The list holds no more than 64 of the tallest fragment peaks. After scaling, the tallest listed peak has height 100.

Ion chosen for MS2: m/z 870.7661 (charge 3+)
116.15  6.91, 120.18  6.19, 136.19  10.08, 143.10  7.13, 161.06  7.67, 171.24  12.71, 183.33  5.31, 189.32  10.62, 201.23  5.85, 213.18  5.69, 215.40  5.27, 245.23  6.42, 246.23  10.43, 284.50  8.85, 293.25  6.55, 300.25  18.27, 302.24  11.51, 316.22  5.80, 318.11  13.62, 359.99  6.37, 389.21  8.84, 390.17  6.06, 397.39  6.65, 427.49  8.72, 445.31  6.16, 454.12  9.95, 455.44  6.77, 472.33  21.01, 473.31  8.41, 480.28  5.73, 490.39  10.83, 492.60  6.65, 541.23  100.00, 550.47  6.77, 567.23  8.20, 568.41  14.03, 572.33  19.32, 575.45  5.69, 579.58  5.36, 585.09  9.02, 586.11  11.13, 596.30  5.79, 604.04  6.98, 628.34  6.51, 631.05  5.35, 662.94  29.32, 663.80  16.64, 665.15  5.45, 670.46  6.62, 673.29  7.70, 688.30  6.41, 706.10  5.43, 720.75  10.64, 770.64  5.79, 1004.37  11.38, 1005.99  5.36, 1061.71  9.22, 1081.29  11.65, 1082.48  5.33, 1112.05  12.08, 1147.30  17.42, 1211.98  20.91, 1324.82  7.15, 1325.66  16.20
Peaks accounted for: 541.23 = y9^2, 662.94 = y11^2, 472.33 = y4, 300.25 = b3-18, 318.11 = b3, 171.24 = b2-18, 302.24 = b6^2, 1004.37 = y17^2, 586.11 = b11^2, 490.39 = b5, 720.75 = y12^2, 189.32 = b2, 246.23 = y2, 136.19 = imm. Y, 389.21 = b4, 473.31 = y4+i, 161.06 = a2, 1324.82 = y11, 492.60 = y8^2, 628.34 = y5, 120.18 = imm. F
Possible identities:
* STEATLSFGYLDPFPPEERPEVK at M+1	less likely, 35%

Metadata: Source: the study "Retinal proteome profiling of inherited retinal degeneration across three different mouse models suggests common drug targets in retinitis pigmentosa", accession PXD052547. Source organism: Mus musculus. Experimental condition: material: retina; genotype: RhoP23H/WT heterozygous; health: retinitis pigmentosa model (autosomal dominant). Digestion enzyme: trypsin. MS2 spectra: HCD, acquired on Orbitrap Fusion Lumos. Fragment masses are of low resolution, good to about 0.5 m/z.